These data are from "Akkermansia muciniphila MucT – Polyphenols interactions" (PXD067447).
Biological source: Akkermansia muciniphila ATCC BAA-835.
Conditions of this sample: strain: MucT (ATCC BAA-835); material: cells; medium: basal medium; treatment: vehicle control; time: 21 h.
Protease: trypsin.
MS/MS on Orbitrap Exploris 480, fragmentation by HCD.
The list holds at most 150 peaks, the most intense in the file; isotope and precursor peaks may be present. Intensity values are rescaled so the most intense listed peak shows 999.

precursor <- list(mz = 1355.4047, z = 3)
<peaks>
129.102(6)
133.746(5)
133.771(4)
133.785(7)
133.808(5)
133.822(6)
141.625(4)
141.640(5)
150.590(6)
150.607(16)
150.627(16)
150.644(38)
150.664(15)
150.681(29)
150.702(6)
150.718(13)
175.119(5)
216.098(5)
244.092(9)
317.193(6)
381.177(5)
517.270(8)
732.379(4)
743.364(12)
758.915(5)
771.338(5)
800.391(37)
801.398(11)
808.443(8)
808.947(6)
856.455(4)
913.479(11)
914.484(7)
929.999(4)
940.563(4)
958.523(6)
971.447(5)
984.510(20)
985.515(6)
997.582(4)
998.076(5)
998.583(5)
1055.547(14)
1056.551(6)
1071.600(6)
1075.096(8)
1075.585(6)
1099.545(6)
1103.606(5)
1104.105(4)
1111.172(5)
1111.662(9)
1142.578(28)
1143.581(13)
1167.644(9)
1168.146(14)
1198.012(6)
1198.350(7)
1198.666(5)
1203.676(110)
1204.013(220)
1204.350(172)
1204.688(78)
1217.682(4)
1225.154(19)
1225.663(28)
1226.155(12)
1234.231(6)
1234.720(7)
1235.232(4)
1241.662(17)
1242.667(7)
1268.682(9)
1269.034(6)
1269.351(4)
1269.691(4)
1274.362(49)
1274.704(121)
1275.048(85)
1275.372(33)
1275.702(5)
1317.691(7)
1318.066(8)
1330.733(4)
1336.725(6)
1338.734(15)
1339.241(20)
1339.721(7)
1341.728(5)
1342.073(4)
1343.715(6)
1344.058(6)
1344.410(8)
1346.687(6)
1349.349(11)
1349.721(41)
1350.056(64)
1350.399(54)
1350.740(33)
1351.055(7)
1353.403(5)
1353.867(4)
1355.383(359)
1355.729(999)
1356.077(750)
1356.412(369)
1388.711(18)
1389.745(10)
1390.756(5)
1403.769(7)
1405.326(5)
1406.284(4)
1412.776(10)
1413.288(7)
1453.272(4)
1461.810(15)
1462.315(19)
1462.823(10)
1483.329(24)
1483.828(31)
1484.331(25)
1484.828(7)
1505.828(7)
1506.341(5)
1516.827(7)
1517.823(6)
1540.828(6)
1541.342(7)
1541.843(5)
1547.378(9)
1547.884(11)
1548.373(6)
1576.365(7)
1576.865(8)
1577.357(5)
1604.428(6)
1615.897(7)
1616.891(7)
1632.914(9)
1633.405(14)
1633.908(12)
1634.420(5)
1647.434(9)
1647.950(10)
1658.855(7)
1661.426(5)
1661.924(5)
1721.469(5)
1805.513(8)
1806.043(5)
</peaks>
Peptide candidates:
#1 NEPDPAFSLKPVAARLSELLGKDVKFVSAAIGPEAEAAR (confidence 99%)
Modified residues: none; Chemical formula: C182H295N49O56; Theoretical neutral mass: 4063.1742 Da; Backbone bonds with an ion: 21 of 38; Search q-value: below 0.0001; Protein: Phosphoglycerate kinase (pgk, B2UKW8); Position in protein: 65-103; Organism: Akkermansia muciniphila
Ions assigned: 1350.056 [p-NH3^3 M+1] | 1350.399 [p-NH3^3 M+2] | 1349.721 [p-NH3^3] | 800.391 [y8] | 1350.740 [p-NH3^3 M+3] | 1483.828 [y29^2 M+1] | 1142.578 [y12] | 1225.663 [b23^2 M+1] | 1484.331 [y29^2 M+2] | 1483.329 [y29^2] | 1339.241 [b25^2 M+1] | 984.510 [y10] | 1225.154 [b23^2] | 1462.315 [b27^2 M+1] | 1388.711 [y14] | 1241.662 [y13] | 1338.734 [b25^2] | 1461.810 [b27^2] | 1055.547 [y11] | 1168.146 [b22^2 M+1] | 1633.405 [b31^2 M+1] | 1143.581 [y12 M+1] | 743.364 [y7] | 1633.908 [b31^2 M+2] | 1226.155 [b23^2 M+2] | 913.479 [y9] | 801.398 [y8 M+1] | 1547.884 [y30^2 M+1] | 1462.823 [b27^2 M+2] | 1647.950 [y32^2 M+1] | 244.092 [b2] | 1632.914 [b31^2] | 1547.378 [y30^2] | 1647.434 [y32^2] | 1167.644 [b22^2] | 1075.096 [b20^2] | 808.443 [y16^2] | 1576.865 [b30^2 M+1] | 517.270 [y5] | 914.484 [y9 M+1] | 1242.667 [y13 M+1] | 1616.891 [y16 M+1] | 1615.897 [y16] | 1403.769 [b26-NH3^2] | 1541.342 [b29^2 M+1] | 1516.827 [y15] | 1484.828 [y29^2 M+3] | 1576.365 [b30^2] | 958.523 [y19^2] | 150.590 [y3-NH3^2] | 1056.551 [y11 M+1] | 808.947 [y16^2 M+1] | 1071.600 [y21^2] | 985.515 [y10 M+1] | 1517.823 [y15 M+1] | 1548.373 [y30^2 M+2] | 317.193 [y3] | 1099.545 [b10] | 1540.828 [b29^2] | 175.119 [y1] | 971.447 [b9] | 381.177 [int. PDPA] | 1634.420 [b31^2 M+3] | 1541.843 [b29^2 M+2] | 1661.924 [b32^2 M+1] | 216.098 [a2] | 1661.426 [b32^2] | 1103.606 [b21^2] | 758.915 [y15^2] | 1577.357 [b30^2 M+2] | 771.338 [b7] | 1104.105 [b21^2 M+1] | 929.999 [y18^2] | 1453.272 [b27-NH3^2]